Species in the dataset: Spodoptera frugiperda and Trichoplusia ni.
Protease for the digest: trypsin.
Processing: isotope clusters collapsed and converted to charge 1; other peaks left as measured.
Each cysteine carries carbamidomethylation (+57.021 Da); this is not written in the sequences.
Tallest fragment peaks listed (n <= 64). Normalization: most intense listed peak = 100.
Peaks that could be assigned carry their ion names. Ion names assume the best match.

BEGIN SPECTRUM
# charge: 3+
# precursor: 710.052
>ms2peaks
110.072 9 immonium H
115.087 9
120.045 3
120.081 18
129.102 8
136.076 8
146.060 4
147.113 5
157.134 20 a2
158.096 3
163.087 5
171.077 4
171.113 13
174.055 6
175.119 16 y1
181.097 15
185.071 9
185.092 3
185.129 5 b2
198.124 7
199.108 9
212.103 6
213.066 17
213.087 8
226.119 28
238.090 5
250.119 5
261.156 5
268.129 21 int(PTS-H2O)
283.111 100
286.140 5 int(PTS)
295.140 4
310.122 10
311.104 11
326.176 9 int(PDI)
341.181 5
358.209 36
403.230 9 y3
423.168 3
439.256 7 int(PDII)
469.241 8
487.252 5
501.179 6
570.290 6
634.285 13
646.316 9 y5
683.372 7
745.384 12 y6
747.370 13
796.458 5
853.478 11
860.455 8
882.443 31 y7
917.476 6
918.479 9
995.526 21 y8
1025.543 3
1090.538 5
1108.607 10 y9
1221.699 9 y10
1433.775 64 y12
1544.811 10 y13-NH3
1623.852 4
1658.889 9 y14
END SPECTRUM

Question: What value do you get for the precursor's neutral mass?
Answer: The calculation (m/z − 1.00728) × 3 returns 2127.134 Da.

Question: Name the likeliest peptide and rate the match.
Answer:
1. ALPTSPQPDIIIHVQDLDR - 99%

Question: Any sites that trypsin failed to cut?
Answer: None were missed.

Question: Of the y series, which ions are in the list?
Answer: y1, y3, y5, y6, y7, y8, y9, y10, y12 and y14.

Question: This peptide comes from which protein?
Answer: Uncharacterized protein LOC118261884 isoform X2 (LOC118261884, A0A9R0E1Z5, Spodoptera frugiperda), residues 355 to 373.